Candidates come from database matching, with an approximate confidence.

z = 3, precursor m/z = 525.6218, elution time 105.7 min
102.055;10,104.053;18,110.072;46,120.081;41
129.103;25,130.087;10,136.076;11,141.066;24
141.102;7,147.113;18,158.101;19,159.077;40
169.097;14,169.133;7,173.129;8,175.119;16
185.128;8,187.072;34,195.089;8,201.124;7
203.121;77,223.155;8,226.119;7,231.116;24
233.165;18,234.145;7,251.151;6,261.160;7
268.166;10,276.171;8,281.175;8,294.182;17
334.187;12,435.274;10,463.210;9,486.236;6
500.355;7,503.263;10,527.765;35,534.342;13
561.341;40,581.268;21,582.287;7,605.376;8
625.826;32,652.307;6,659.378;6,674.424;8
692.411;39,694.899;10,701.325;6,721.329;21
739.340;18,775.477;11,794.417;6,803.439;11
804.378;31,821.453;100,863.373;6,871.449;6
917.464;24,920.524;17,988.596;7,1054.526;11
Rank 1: GEASGK(cam)NVTLPAVFK (0.70)
Measured neutral mass: 1573.844 Da
Fragment assignments: imm(E) (102.055), imm(F) (120.081), y1-H2O (129.103), y1-NH3 (130.087), y1 (147.113), a2 (159.077), b2 (187.072), int(PAV) (268.166), y2-H2O (276.171), y5²⁺ (281.175), y2 (294.182), y5 (561.341), y12²⁺ (659.378), y6 (674.424), y13²⁺ (694.899), b7 (701.325), y7 (775.477)

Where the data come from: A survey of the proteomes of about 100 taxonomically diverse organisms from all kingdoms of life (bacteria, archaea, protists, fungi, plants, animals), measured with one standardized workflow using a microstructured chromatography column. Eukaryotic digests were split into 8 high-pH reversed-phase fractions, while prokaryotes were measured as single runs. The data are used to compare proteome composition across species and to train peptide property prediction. Recorded for this sample: organism: Gallus gallus; fraction: high-pH fraction 7. Proteolytic enzyme: trypsin. Instrument: Q Exactive, HCD.